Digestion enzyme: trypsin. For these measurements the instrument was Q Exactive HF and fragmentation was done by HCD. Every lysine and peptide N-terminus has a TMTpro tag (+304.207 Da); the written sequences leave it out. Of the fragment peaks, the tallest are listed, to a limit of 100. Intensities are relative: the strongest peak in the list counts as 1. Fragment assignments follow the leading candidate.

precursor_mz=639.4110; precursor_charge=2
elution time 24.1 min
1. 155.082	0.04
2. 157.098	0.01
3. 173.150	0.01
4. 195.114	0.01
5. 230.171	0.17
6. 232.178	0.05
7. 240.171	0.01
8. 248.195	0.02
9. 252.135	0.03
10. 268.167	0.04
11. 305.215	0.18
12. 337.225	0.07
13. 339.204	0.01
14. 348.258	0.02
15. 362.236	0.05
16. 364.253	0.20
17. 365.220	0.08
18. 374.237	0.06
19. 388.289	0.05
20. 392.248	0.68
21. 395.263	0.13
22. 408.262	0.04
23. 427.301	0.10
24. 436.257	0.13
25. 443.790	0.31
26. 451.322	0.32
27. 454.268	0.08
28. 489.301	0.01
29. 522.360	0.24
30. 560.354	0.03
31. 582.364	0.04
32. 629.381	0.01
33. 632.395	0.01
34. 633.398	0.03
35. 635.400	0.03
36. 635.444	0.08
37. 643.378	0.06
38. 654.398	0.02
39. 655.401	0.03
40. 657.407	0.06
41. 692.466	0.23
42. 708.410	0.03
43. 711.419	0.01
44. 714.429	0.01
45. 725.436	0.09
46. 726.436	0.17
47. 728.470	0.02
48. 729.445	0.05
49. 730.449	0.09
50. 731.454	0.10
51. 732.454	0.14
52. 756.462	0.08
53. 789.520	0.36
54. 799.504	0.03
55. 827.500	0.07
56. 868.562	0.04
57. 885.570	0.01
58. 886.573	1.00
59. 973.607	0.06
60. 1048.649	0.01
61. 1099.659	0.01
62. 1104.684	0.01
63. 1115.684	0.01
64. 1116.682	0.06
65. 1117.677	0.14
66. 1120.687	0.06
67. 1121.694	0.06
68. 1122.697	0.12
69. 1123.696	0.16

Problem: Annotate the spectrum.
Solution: 451.322 is y1 +K, 522.360 is y2 +A, 635.444 is y3 +L, 692.466 is y4 +G, 789.520 is y5 +P, 395.263 is y5++, 886.573 is y6 +P, 443.790 is y6++, 392.248 is b1 +S, 489.301 is b2 +P, 643.378 is b4 +PG, 756.462 is b5 +L, 827.500 is b6 +A, 364.253 is a1, 728.470 is a5, 799.504 is a6, 155.082 is int(PG), 195.114 is int(PP), 252.135 is int(PPG), 268.167 is int(PGL), 339.204 is int(PGLA), 365.220 is int(PPGL), 436.257 is int(PPGLA), 305.215 is whole tag

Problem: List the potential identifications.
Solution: SPPGLAK [99%]